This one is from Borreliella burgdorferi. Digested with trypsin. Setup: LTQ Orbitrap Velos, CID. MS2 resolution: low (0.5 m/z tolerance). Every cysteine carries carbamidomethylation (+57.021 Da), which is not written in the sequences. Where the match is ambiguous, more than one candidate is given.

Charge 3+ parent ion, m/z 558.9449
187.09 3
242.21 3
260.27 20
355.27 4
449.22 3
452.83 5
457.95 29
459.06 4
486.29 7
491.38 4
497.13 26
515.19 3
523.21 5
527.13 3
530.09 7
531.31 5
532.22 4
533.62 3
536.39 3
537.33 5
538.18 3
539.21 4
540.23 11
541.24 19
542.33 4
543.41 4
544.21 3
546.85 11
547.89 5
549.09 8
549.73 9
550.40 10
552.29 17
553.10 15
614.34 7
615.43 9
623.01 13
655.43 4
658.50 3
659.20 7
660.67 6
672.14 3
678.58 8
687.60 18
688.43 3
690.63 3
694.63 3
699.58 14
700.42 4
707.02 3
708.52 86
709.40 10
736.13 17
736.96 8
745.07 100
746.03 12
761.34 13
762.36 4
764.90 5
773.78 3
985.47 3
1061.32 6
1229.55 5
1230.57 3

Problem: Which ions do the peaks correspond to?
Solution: 745.07 is y13(2+); 708.52 is b13(2+); 457.95 is y8(2+) or b9-H2O(2+); 497.13 is y13(3+); 260.27 is y2; 541.24 is b5-H2O; 687.60 is y12(2+); 736.13 is y13-H2O(2+); 699.58 is b13-H2O(2+); 761.34 is b7; 623.01 is y11(2+); 549.73 is y10-H2O(2+); 486.29 is y4; 1061.32 is b10; 764.90 is b14(2+); 762.36 is b7 13C; 515.19 is y9(2+); 242.21 is y2-H2O; 187.09 is b2

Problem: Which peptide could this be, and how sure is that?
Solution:
1) SVDEKSDNGEKPEIK	almost certain

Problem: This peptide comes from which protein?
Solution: Flagellar motor switch protein FliN (fliN, Q44903), residues 2 to 16.

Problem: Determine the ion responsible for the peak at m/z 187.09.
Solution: Identity of m/z 187.09: b2 - the first 2 residues (SV), charge 1+.

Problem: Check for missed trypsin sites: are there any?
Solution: 1 left uncut: after K5.

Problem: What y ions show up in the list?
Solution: y2, y4, y9, y11, y12 and y13.